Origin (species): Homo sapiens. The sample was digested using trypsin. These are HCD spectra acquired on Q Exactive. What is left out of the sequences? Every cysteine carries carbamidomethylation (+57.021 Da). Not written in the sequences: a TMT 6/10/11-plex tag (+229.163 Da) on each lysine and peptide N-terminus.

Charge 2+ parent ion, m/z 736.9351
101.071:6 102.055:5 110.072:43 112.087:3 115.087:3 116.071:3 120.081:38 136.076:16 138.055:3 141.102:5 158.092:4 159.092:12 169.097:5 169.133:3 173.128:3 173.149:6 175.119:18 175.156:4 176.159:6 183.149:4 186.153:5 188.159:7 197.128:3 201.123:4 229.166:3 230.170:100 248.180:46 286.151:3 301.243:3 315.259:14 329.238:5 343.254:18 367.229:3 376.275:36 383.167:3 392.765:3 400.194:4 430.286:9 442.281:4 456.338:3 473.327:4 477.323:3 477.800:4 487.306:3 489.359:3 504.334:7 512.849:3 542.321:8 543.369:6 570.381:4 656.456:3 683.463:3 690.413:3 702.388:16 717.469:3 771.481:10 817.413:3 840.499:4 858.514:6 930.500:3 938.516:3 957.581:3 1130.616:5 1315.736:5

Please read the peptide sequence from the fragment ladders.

The 2+ precursor ion, m/z 736.9351, has neutral mass 1471.856 Da.

y series, read from the C-terminus, starting from water plus a proton (19.018):
y1 175.119: +156.101 = R
y? 702.388: +527.269 = a stretch that the mass alone does not identify
y? 817.413: +115.025 = D
y? 930.500: +113.087 = L/I
y? 1130.616: +200.116 = a gap that could be L/I + S, or T + V
From the last y ion to the whole peptide (MH+): 342.25 = L/I with the terminal +229.16

We read the b series from the N-terminus, starting from a proton (1.007):
b1 343.254: +342.247 = L/I with the terminal +229.16
b2 430.286: +87.032 = S
b3 543.369: +113.083 = L/I
b4 656.456: +113.087 = L/I
b5 771.481: +115.025 = D
b6 858.514: +87.033 = S
b7 957.581: +99.067 = V

The complement of y 175.119 lies 341.17 from b 957.581: a stretch that the mass alone does not identify

Sequence with mass gaps: LSLLDSV<gap 341.17>R. L is written for L/I.

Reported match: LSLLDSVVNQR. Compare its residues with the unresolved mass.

VNQ weighs 341.170, for the gap of 341.17.
The peptide's calculated mass is 1471.856 Da.

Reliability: secure, 99%
Peak annotations:
101.071	Q immonium
112.087	R-17 immonium
158.092	y1-17
175.119	y1
230.170	intact tag
286.151	y2-17
315.259	a1
343.254	b1
400.194	y3-17
430.286	b2
543.369	b3
656.456	b4
702.388	y6
771.481	b5
817.413	y7
840.499	b6-18
858.514	b6
930.500	y8
957.581	b7
1130.616	y10